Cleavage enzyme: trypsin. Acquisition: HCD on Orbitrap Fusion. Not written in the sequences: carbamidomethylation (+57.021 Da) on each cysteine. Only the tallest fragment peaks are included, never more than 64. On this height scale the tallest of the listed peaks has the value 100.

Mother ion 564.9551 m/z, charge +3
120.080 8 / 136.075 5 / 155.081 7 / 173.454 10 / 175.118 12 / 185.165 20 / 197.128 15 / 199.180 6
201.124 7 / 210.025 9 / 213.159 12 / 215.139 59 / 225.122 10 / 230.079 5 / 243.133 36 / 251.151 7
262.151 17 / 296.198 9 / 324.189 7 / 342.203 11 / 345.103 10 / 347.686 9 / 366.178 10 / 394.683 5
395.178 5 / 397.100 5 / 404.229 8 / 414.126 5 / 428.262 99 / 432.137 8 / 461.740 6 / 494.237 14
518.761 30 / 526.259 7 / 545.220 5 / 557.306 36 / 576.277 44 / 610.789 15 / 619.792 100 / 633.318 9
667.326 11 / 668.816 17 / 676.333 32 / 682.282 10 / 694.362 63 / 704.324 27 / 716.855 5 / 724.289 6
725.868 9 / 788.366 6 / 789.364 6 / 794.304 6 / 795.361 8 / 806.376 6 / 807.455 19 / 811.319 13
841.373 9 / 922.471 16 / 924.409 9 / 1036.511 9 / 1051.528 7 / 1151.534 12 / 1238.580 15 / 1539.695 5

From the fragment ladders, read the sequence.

The 3+ precursor ion, m/z 564.9551, has neutral mass 1691.843 Da.

From a start of water plus a proton (19.018), the y ions read from the C-terminal end:
y1 175.118: +156.100 = R
y? 428.262: +253.144 = a gap (could be P + R, in either order)
y? 557.306: +129.044 = E
y? 694.362: +137.056 = H
y? 807.455: +113.093 = L/I
y? 922.471: +115.016 = D
y? 1036.511: +114.040 = N
y? 1151.534: +115.023 = perhaps D
y? 1238.580: +87.046 = S
How far from the last y ion to MH+? 454.27 = an unresolved gap

b ladder (N-terminus first), start = proton (1.007):
b2 243.133: +242.126 = a gap (could be E + L/I, or K + N, in either order)
b3 342.203: +99.070 = V

Given the precursor mass, the b ion at 342.203 and the y ion at 1238.580 break bonds that are 113.08 apart: L/I

Result: <gap 242.126>VLS<gap 115.023>NDLHE<gap 253.144>R, incomplete where a mass is shown. Each L may be isoleucine.

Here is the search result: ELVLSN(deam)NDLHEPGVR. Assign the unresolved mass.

The gap of 242.126 is EL, calculated 242.127.
The gap of 115.023 is N(deam), calculated 115.027.
The gap of 253.144 is PGV, calculated 253.143.
Calculated mass 1691.848 Da; observed 1691.843 Da.

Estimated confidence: confident, 98%
Fragment matches: 175.118 -> y1, 428.262 -> y4, 557.306 -> y5, 694.362 -> y6, 347.686 -> y6^2, 807.455 -> y7, 404.229 -> y7^2, 922.471 -> y8, 461.740 -> y8^2, 1036.511 -> y9, 518.761 -> y9^2, 1151.534 -> y10, 576.277 -> y10^2, 1238.580 -> y11, 619.792 -> y11^2, 676.333 -> y12^2, 725.868 -> y13^2, 243.133 -> b2, 342.203 -> b3, 610.789 -> y11-H2O^2, 667.326 -> y12-H2O^2, 716.855 -> y13-H2O^2, 225.122 -> b2-H2O, 324.189 -> b3-H2O, 215.139 -> a2, 155.081 -> internal-PG, 185.165 -> internal-LV-CO, 201.124 -> internal-LS, 213.159 -> internal-LV, 230.079 -> internal-N(deam)N, 251.151 -> internal-LH, 345.103 -> internal-N(deam)ND, 366.178 -> internal-DLH, 432.137 -> internal-SN(deam)ND